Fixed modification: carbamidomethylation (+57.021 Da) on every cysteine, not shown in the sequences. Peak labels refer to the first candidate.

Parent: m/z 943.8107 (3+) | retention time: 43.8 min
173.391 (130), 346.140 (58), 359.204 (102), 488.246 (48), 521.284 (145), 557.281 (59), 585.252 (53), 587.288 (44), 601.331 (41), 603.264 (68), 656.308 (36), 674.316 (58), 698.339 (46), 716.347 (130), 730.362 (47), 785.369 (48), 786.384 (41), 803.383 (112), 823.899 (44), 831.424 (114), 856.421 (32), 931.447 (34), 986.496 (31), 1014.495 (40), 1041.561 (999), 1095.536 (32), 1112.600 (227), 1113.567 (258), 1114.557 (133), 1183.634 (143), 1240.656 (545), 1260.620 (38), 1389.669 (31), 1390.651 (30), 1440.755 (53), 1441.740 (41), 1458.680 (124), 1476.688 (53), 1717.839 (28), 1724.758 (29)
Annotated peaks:
  359.204 y_3 +PSR
  488.246 y_4 +E
  601.331 y_5 +L
  831.424 y_7 +TQ(deam)
  1041.561 y_9 +PI
  521.284 y_9 2+
  1112.600 y_10 +A
  1183.634 y_11 +A
  1240.656 y_12 +G
  603.264 b_6
  716.347 b_7 +I
  803.383 b_8 +S
  1260.620 b_12
  1389.669 b_13 +E
  1476.688 b_14 +S
  1717.839 b_17 +IGA
  585.252 b_6-H2O
  698.339 b_7-H2O
  785.369 b_8-H2O
  1095.536 b_11-H2O
  1458.680 b_14-H2O
  587.288 internal PNVFE
  674.316 internal PNVFES
Possible peptides:
* EISSGEISPNVFESIGAAPITQ(deam)LEPSR 0.99
Mods: deamidation on Q22
Molecular formula: C123H197N31O45
Precursor error: +0.8 ppm
Explained intensity: 75%
Backbone bonds with an ion: 14 of 26
Species: Ferrimicrobium acidiphilum
Observed mass: 2828.410 Da

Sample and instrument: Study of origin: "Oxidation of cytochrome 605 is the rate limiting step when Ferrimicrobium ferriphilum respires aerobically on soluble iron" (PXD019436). Origin (species): Ferrimicrobium acidiphilum DSM 19497. Sample details: run type: fraction series; strain: DSM 19497; material: cells; fraction: basic reverse phase fraction 10. The enzyme used for digestion was trypsin. Acquisition details: instrument Orbitrap Fusion, fragmentation HCD.